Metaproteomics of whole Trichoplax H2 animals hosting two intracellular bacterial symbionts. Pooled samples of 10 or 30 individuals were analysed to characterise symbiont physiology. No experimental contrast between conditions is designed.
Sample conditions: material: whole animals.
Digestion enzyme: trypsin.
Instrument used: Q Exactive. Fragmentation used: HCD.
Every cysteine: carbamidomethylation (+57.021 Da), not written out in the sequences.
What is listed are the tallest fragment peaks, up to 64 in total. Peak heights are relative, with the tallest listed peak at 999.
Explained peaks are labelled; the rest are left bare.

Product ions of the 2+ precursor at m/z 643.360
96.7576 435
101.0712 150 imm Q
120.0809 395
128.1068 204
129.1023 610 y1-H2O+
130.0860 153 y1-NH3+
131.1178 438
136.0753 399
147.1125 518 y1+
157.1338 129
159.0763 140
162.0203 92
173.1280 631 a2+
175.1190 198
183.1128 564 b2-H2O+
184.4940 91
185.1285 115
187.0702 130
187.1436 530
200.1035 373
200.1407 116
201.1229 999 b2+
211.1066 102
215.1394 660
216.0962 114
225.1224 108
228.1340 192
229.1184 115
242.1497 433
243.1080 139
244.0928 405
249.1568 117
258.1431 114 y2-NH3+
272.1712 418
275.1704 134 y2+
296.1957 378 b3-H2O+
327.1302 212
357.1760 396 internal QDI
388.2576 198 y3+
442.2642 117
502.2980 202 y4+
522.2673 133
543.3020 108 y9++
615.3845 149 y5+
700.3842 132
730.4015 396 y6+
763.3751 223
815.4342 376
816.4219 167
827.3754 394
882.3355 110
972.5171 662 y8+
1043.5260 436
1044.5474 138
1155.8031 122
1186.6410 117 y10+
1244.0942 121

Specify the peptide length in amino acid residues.
Length: 11 residues.

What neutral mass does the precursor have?
Evaluating 2 × (m/z − 1.00728) gives 1284.705 Da.

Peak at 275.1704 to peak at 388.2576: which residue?
The two peaks differ by 113.0872; this matches leucine or isoleucine (L/I), residue mass 113.0841.

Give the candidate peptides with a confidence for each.
1) VTLNQDINIQK, probability 99%

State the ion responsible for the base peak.
Ion: b2+. m/z: 201.1229. Corresponds to the first 2 residues (VT), charge 1+.

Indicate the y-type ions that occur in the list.
y1, y2, y3, y4, y5, y6, y8, y9 and y10.